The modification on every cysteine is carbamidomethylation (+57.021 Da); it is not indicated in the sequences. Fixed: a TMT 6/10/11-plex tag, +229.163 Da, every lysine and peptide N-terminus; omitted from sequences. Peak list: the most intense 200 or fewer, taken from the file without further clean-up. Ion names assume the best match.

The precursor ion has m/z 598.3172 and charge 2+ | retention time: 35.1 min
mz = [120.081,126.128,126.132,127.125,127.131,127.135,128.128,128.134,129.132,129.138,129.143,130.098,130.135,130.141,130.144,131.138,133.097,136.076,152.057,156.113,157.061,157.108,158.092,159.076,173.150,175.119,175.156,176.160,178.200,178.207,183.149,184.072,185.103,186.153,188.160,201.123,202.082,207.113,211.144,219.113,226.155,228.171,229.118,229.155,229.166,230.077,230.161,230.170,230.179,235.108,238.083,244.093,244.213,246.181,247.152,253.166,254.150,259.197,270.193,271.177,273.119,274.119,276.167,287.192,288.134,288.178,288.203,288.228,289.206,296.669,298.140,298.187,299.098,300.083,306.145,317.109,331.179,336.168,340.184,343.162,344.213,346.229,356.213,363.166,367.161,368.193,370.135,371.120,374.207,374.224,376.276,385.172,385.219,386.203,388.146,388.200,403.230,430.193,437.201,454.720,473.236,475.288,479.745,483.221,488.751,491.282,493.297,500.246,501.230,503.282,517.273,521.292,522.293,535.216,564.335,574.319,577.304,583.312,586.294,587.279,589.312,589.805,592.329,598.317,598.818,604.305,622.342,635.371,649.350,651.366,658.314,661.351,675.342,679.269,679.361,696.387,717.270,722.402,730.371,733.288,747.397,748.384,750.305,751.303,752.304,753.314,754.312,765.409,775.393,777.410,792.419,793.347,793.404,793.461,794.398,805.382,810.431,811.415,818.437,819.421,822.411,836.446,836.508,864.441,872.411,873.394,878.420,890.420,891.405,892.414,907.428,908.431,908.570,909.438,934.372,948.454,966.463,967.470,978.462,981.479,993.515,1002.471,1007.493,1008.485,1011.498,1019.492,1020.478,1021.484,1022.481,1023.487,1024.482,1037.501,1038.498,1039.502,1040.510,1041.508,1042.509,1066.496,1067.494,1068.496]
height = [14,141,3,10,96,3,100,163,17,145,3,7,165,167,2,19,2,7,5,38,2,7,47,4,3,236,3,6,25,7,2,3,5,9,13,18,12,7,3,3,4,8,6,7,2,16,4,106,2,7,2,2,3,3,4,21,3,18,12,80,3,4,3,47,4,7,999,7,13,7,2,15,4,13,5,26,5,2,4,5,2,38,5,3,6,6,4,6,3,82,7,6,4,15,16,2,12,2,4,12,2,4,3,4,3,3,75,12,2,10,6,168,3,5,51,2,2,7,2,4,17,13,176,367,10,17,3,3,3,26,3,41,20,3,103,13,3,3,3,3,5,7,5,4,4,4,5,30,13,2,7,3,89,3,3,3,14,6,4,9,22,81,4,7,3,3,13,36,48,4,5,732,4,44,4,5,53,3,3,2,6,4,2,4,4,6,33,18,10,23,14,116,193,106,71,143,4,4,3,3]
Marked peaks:
ion	m/z
y(1)+ +R	175.119
y(2)+ +I	288.203
y(3)+ +D	403.230
y(4)+ +N	517.273
y(5)+ +S	604.305
y(6)+ +A	675.342
y(7)+ +F	822.411
b(1)+ +G	287.192
b(2)+ +S	374.224
b(3)+ +F	521.292
b(4)+ +A	592.329
b(5)+ +S	679.361
b(6)+ +N	793.404
b(7)+ +D	908.431
y(1)-H2O+	157.108
y(1)-NH3+	158.092
y(2)-H2O+	270.193
y(2)-NH3+	271.177
y(3)-H2O+	385.219
y(3)-NH3+	386.203
y(4)-NH3+	500.246
y(5)-H2O+	586.294
y(5)-NH3+	587.279
y(6)-NH3+	658.314
y(7)-NH3+	805.382
b(2)-H2O+	356.213
b(3)-H2O+	503.282
b(4)-H2O+	574.319
b(5)-H2O+	661.351
b(6)-H2O+	775.393
b(7)-H2O+	890.420
b(7)-NH3+	891.405
a(1)+	259.197
a(2)+	346.229
a(3)+	493.297
a(4)+	564.335
a(5)+	651.366
a(6)+	765.409
precursor-H2O++	589.312
precursor-NH3++	589.805
precursor++	598.317
int. AS	159.076
int. SN-H2O	184.072
int. DI-CO	201.123
int. SN	202.082
int. SF-CO	207.113
int. FA	219.113
int. DI	229.118
int. ND	230.077
int. SF	235.108
int. ASN	273.119
int. SFA-H2O	288.134
int. SND-H2O	299.098
int. SFA	306.145
int. SND	317.109
int. NDI	343.162
int. ASND	388.146
int. SNDI	430.193
imm. F	120.081
whole tag	230.170
reporter	126.128
reporter	126.132
reporter	127.125
reporter	127.131
reporter	127.135
reporter	128.128
reporter	128.134
reporter	129.132
reporter	129.138
reporter	129.143
reporter	130.135
reporter	130.141
reporter	130.144
reporter	131.138
y(2)+ iso1	289.206
b(3)+ iso1	522.293
precursor++ iso1	598.818
b(7)-NH3+ iso1	892.414
b(7)+ iso1	909.438
Sequence: GSFASNDIR (very strong)
Mods: only the fixed ones
Chemical formula: C48[13C]4H83N14[15N]O17
Explained intensity: 78%
Cleavages seen: 8 of 8
Protein match: Microsomal triglyceride transfer protein large subunit (Mttp, O08601)
Protein positions: 417-425
Precursor neutral mass: 1194.620 Da
Order not fixed by the main ion series: none

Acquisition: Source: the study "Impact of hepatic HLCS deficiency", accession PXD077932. Organism(s): Mus musculus. Experimental condition: run type: fraction series; material: liver; genotype: Hlcs floxed; time: 24 h fasted; tmt mix: eGFP-injected control and iCre-injected Hlcs liver knockout; fraction: 19. Proteolysis was carried out with trypsin. The instrument was Orbitrap Fusion Lumos, and the fragmentation method was HCD.